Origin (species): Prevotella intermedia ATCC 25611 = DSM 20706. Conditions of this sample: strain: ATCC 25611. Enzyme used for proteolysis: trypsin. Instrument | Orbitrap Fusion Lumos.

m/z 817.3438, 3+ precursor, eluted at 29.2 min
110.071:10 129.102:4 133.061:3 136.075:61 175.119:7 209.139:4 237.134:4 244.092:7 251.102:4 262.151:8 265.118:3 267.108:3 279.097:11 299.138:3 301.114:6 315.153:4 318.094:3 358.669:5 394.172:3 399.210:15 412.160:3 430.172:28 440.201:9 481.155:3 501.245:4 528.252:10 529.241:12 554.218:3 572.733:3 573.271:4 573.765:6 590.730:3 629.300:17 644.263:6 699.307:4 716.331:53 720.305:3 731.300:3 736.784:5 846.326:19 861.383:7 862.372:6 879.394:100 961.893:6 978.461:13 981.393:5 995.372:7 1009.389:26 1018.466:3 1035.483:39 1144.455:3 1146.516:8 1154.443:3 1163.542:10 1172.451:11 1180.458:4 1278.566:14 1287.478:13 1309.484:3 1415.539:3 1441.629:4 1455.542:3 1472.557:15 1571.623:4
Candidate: YEHVN(deam)SDYYDQGVYSTEHSR
Conf.: secure, 99%
Chemical formula: C106H144N28O40
Theoretical neutral mass: 2449.0095 Da
Explained intensity: 94%
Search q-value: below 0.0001
Order not fixed by the main ion series: Y1-H3
Assigned peaks:
110.071 10 immonium H
129.102 4 none
133.061 3 none
136.075 61 immonium Y
175.119 7 y1
209.139 4 internal HV-CO
237.134 4 internal HV
244.092 7 internal DQ
251.102 4 internal YS
262.151 8 y2
265.118 3 a2
267.108 3 internal EH
279.097 11 internal DY
299.138 3 none
301.114 6 internal DQG
315.153 4 y5++
318.094 3 internal N(deam)SD
358.669 5 y6++
394.172 3 none
399.210 15 y3
412.160 3 b3-H2O
430.172 28 b3
440.201 9 y7++
481.155 3 internal N(deam)SDY
501.245 4 a4
528.252 10 y4
529.241 12 b4
554.218 3 none
572.733 3 none
573.271 4 y10-H2O++
573.765 6 y10-NH3++
590.730 3 none
629.300 17 y5
644.263 6 b5
699.307 4 y6-NH3
716.331 53 y6
720.305 3 none
731.300 3 b6
736.784 5 b12++
846.326 19 b7
861.383 7 y7-H2O
862.372 6 y7-NH3
879.394 100 y7
961.893 6 b16++
978.461 13 y8
981.393 5 a8
995.372 7 none
1009.389 26 b8
1018.466 3 y9-NH3
1035.483 39 y9
1144.455 3 a9
1146.516 8 y10-NH3
1154.443 3 b9-H2O
1163.542 10 y10
1172.451 11 b9
1180.458 4 none
1278.566 14 y11
1287.478 13 b10
1309.484 3 none
1415.539 3 b11
1441.629 4 y12
1455.542 3 b12-NH3
1472.557 15 b12
1571.623 4 b13